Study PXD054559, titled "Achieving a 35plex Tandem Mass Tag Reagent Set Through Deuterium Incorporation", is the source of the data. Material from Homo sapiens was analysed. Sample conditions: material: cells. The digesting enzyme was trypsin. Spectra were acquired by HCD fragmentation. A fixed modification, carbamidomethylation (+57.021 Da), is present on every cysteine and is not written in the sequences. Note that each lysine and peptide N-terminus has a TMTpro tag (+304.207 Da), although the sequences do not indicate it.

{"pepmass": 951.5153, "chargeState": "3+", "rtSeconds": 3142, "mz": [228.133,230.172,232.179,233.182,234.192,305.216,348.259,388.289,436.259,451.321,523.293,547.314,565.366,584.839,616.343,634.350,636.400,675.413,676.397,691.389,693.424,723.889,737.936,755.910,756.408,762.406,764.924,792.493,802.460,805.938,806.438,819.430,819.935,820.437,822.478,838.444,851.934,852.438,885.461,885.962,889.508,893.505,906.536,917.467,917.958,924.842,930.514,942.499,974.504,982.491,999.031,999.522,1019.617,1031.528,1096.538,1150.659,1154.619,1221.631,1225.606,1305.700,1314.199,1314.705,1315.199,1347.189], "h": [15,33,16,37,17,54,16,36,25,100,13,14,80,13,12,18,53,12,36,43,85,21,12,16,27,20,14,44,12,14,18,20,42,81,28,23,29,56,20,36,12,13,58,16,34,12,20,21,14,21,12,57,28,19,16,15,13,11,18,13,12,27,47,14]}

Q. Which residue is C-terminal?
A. Lysine, written K.

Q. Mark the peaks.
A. 451.32 [y_1 +K]; 565.37 [y_2 +N]; 693.42 [y_3 +Q]; 792.49 [y_4 +V]; 906.54 [y_5 +N]; 1019.62 [y_6 +L]; 1150.66 [y_7 +M]; 436.26 [b_1 +M]; 523.29 [b_2 +S]; 616.34 [b_5^2 +M[Oxidation]KE]; 851.93 [b_9^2]; 917.47 [b_10^2 +M]; 675.41 [y_3-H2O]; 676.40 [y_3-NH3]; 889.51 [y_5-NH3]; 305.22 [whole tag]; 852.44 [b_9^2 isotope]

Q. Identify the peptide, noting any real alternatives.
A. MSM[Oxidation]KEVDEQMLNVQNK 85%

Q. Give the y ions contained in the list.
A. y1, y2, y3, y4, y5, y6 and y7.

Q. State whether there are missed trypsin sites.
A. Uncut after K4; total 1.